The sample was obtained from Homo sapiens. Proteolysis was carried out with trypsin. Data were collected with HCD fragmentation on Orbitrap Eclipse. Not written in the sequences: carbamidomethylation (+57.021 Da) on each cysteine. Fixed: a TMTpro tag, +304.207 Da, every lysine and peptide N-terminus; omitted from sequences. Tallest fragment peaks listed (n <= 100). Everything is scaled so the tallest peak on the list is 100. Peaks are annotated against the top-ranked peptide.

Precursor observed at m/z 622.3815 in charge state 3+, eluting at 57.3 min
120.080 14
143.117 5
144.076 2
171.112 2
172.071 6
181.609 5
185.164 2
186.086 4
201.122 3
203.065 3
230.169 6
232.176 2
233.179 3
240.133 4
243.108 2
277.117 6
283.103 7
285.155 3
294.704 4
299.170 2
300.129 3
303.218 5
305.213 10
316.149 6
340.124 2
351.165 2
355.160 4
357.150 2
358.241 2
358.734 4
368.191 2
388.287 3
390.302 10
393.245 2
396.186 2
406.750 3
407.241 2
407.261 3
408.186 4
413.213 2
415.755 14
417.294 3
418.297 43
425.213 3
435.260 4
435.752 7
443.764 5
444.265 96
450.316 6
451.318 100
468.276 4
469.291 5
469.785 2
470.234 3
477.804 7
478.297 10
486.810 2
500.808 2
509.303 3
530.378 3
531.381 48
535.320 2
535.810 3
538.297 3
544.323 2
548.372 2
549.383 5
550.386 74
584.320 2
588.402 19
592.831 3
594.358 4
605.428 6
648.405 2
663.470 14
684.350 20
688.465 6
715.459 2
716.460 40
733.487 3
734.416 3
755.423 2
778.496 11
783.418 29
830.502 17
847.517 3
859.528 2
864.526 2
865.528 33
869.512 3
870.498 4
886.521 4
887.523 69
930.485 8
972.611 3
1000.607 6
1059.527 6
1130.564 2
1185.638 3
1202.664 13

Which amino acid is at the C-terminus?
Lysine, written K.

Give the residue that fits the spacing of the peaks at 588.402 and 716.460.
Delta = 128.058; match: glutamine (Q) (residue mass 128.059).

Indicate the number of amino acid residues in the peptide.
Residue count: 12.

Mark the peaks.
| m/z | ion |
|---|---|
| 451.318 | y(1) |
| 550.386 | y(2) |
| 663.470 | y(3) |
| 778.496 | y(4) |
| 865.528 | y(5) |
| 418.297 | b(1) |
| 531.381 | b(2) |
| 588.402 | b(3) |
| 716.460 | b(4) |
| 830.502 | b(5) |
| 887.523 | b(6) |
| 1000.607 | b(7) |
| 1202.664 | b(9) |
| 847.517 | y(5)-H2O |
| 869.512 | b(6)-H2O |
| 870.498 | b(6)-NH3 |
| 1185.638 | b(9)-NH3 |
| 390.302 | a(1) |
| 688.465 | a(4) |
| 859.528 | a(6) |
| 972.611 | a(7) |
| 143.117 | internal LG-CO |
| 144.076 | internal NG-CO |
| 171.112 | internal LG |
| 172.071 | internal NG |
| 186.086 | internal GQ |
| 201.122 | internal IS |
| 203.065 | internal SD |
| 243.108 | internal QN |
| 285.155 | internal NGI |
| 299.170 | internal LGQ |
| 300.129 | internal GQN |
| 316.149 | internal ISD |
| 357.150 | internal GQNG |
| 413.213 | internal LGQN |
| 305.213 | tag ion |

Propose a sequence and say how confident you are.
ILGQNGISDLVK
Reliability: 0.99

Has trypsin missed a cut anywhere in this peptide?
None.

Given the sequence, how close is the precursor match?
The computed m/z is 622.3832; the error is therefore -2.8 ppm.

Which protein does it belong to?
L-lactate dehydrogenase A chain (LDHA, P00338), residues 294 to 305.

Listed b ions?
b1, b2, b3, b4, b5, b6, b7 and b9.